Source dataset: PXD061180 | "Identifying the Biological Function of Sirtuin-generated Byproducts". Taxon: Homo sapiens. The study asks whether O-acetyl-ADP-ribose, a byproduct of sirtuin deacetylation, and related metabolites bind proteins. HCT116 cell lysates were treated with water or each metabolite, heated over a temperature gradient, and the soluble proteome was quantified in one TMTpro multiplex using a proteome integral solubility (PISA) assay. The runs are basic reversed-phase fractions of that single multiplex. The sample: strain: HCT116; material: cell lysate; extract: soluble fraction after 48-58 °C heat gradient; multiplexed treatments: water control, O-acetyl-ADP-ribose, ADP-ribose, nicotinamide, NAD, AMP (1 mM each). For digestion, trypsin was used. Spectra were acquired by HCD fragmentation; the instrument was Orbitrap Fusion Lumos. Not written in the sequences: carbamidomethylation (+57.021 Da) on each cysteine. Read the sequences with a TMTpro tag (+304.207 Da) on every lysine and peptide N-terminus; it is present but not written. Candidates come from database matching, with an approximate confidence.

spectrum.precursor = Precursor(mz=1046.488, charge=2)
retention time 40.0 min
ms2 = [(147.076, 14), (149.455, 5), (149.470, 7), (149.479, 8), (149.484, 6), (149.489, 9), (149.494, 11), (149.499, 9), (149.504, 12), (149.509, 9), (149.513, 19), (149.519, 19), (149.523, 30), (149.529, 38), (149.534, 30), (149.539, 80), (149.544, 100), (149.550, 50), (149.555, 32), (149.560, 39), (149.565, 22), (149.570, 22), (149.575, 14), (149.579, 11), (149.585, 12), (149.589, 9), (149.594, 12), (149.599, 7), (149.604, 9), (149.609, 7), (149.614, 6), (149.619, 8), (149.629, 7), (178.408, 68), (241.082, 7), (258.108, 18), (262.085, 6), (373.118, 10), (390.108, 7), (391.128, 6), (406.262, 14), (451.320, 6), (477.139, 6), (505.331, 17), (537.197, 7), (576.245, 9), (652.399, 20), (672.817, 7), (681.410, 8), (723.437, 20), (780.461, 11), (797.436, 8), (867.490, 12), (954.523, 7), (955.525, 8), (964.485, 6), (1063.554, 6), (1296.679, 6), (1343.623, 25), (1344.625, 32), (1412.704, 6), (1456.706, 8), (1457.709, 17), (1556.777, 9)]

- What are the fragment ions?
  y1 147.08 | y2-H2O 258.11 | b1 406.26 | b2 505.33 | y4 537.20 | b3 652.40 | b4 723.44 | b5 780.46 | b6 867.49 | b7 954.52 | b7 isotope 955.53 | b10 1343.62 | b10 isotope 1344.63 | b11 1456.71

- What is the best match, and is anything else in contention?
  1) TVFAGSSCNDIVCTEQ, 99%

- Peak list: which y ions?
  y1 and y4.

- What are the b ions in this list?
  b1, b2, b3, b4, b5, b6, b7, b10 and b11.

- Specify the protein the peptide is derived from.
  Autophagy-related protein 16-1 (ATG16L1, Q676U5), residues 445 to 460.